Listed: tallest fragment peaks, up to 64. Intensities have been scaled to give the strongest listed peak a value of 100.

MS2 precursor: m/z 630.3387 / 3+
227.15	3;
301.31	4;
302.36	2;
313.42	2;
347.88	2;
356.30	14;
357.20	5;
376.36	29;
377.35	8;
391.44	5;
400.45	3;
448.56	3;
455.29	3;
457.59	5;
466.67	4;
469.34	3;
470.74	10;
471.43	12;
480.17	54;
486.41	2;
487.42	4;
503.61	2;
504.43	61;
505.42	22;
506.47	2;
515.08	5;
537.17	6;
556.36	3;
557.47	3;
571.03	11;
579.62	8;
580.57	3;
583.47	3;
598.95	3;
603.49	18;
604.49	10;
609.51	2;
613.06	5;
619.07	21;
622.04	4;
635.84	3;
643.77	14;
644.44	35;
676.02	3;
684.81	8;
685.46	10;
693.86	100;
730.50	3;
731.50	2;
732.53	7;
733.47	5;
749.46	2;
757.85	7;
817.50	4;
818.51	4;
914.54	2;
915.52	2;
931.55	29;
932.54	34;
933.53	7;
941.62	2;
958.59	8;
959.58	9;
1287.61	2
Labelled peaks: 376.36 is y1 +K(tmt), 504.43 is y2 +Q, 603.49 is y3 +V, 732.53 is y4 +E, 958.59 is y6 +PE, 480.17 is y6++, 301.31 is b1 +(tmt)-A, 469.34 is b3 +PA, 556.36 is b4 +S, 730.50 is b6 +SS, 817.50 is b7 +S, 931.55 is b8 +N, 515.08 is b9++ +P, 643.77 is b11++ +EE, 486.41 is y2-H2O, 487.42 is y2-NH3, 941.62 is y6-NH3, 914.54 is b8-NH3, 684.81 is b12-H2O++ or b12-NH3++, 377.35 is y1 13C, 505.42 is y2 13C, 604.49 is y3 13C
Match: (tmt)-APASSSSNPEEVQK(tmt) (confidence 0.99)
Modifications: a TMT 6/10/11-plex tag on the N-terminus and a TMT 6/10/11-plex tag on K14
Formula: C74[13C]8H135N19[15N]2O29
Calculated monoisotopic mass: 1887.9944 Da
Error: -0.1 ppm
Bond coverage: 11 of 13
Source protein: Kanadaptin (SLC4A1AP, Q9BWU0)
Position in protein: 35-48

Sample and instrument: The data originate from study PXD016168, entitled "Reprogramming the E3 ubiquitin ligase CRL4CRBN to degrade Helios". Sample origin: Homo sapiens. Proteins were proteolysed with trypsin. Tandem mass spectra were obtained on Orbitrap Fusion Lumos by means of CID fragmentation. Fragment m/z values are accurate only to about 0.5.